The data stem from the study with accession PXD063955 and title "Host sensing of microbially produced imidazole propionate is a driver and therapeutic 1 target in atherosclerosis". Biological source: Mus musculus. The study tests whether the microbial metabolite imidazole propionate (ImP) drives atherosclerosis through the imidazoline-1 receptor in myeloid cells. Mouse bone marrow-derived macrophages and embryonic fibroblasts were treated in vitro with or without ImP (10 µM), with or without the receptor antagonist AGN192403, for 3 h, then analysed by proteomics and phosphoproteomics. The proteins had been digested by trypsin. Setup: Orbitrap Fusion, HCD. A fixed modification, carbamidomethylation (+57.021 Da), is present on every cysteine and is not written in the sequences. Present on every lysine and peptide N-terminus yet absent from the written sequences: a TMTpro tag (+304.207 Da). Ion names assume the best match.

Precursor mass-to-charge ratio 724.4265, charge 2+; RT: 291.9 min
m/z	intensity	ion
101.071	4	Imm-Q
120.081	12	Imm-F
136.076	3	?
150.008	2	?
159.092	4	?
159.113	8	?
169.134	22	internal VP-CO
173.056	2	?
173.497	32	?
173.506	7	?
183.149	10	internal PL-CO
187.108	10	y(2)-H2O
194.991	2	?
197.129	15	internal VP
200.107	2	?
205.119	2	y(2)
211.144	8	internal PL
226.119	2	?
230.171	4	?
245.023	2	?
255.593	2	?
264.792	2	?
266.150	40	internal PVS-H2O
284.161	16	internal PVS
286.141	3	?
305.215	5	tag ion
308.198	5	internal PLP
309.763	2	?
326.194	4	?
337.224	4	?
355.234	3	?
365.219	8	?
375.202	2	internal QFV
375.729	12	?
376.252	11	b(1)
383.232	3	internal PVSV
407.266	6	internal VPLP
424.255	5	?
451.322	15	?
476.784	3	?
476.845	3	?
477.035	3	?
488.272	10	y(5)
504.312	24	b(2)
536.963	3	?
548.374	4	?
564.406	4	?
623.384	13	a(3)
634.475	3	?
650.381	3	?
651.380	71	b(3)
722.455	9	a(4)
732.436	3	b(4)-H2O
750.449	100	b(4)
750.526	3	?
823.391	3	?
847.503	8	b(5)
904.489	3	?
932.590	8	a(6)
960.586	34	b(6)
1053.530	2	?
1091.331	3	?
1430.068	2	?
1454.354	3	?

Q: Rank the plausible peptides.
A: AQFVPLPVSVS (confidence 99%)

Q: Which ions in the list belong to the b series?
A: b1, b2, b3, b4, b5 and b6.

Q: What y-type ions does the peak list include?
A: y2 and y5.

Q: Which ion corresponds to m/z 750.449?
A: The peak at m/z 750.449 is assigned to b(4), which represents the first 4 residues (AQFV), charge 1+.

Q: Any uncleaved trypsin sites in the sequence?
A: It has none.